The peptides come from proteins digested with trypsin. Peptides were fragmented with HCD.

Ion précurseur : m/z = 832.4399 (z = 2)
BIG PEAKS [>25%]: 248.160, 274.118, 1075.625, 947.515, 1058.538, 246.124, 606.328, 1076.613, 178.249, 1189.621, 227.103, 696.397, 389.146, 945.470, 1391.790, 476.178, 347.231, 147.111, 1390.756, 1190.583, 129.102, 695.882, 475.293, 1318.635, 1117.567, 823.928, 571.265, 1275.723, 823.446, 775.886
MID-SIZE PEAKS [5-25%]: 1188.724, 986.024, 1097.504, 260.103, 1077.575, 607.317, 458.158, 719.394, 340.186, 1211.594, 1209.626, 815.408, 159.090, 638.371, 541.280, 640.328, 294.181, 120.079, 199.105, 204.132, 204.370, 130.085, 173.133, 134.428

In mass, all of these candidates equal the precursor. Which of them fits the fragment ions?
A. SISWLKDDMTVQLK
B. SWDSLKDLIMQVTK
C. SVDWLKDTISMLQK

Which one? B, SWDSLKDLIMQVTK. Counting the matched b and y ions gives 3 for A, 17 for B and 4 for C.

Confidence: 0.99
Matched peaks:
| m/z | ion |
|---|---|
| 248.16 | y2 |
| 274.12 | b2 |
| 1075.63 | y9 |
| 947.52 | y8 |
| 1058.54 | b9 |
| 246.12 | a2 |
| 606.33 | y5 |
| 389.15 | b3 |
| 945.47 | b8 |
| 476.18 | b4 |
| 347.23 | y3 |
| 147.11 | y1 |
| 1390.76 | y12 |
| 129.10 | y1-H2O |
| 695.88 | y12^2 |
| 475.29 | y4 |
| 823.93 | parent-NH3^2 |
| 1275.72 | y11 |
| 823.45 | parent-H2O^2 |
| 1188.72 | y10 |
| 159.09 | imm. W |
| 638.37 | y11^2 |
| 130.09 | y1-NH3 |